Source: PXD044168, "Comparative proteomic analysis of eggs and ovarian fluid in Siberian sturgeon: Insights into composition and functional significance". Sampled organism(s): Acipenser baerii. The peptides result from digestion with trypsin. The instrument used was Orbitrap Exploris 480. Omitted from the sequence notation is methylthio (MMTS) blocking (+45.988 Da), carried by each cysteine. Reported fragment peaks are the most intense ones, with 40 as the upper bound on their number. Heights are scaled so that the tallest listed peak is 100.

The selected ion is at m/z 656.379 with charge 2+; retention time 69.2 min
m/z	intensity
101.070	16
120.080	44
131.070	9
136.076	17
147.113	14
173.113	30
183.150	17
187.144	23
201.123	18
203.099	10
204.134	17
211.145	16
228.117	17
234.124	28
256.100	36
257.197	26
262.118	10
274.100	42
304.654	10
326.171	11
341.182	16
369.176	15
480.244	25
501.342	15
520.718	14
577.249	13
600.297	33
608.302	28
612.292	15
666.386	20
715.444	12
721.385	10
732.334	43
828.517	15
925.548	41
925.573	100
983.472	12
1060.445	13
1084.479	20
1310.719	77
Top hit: GDTIPLDVLQIK (very high, 99%)
Elemental formula: C59H102N14O19
Calculated mass: 1310.7446 Da
Intensity explained: 27%
Backbone bonds with an ion: 6 of 11
From protein: Acylglycerol kinase, mitochondrial (AGK, A0AAD8G7C8)
Residues: 188-199
Measured neutral mass: 1310.743 Da
Residues the ladder does not order: G1-T3, D7-V8, L9-I11
Interpreted peaks:
immonium Q 101.070
y1 147.113
b3 274.100
PLD internal 326.171
b4-H2O 369.176
y4 501.342
PLDVLQ internal 666.386
y6 715.444
y7 828.517
y8 925.573